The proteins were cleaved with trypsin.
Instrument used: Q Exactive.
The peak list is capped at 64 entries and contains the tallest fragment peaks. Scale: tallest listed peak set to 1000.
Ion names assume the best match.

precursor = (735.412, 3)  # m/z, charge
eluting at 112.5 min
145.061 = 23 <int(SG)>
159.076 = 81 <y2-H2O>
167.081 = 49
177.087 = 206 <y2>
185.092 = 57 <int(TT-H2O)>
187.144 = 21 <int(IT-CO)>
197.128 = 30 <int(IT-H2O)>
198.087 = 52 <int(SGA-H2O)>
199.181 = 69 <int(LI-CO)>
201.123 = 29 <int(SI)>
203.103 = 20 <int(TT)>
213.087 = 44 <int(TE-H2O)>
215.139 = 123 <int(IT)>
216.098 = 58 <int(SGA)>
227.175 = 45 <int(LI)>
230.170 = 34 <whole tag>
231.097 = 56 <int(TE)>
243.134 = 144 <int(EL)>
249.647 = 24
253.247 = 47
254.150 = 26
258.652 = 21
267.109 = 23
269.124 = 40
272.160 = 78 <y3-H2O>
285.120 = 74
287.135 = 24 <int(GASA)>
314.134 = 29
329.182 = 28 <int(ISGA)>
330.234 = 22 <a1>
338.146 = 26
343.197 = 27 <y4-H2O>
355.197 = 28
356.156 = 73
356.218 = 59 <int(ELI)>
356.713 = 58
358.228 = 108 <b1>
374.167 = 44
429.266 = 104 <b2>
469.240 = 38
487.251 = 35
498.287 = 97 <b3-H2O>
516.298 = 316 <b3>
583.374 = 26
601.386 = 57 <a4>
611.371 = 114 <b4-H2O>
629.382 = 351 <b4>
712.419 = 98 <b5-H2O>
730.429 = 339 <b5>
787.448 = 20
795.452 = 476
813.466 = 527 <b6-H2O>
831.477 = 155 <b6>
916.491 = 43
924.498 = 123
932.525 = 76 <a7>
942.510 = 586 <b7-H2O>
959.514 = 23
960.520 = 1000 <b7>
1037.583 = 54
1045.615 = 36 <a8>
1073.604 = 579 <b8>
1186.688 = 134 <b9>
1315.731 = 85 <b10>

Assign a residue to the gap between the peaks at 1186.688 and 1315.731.
The gap comes to 129.043. The residue that fits is glutamate (E), residue mass 129.043.

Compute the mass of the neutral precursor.
2203.214 Da = 3 × (m/z − 1.00728).

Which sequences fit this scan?
[+229.1629]-QASITTELIEIISGASALTG (confident, 99%)

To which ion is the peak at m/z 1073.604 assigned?
Peak m/z 1073.604 -> b8: the first 8 residues (QASITTEL), charge 1+.

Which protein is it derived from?
ATP synthase subunit gamma, mitochondrial (KIW84_040333, A0A9D4X9X4, Pisum sativum), residues 307 to 326.

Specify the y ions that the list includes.
y2.

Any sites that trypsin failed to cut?
Count: 0.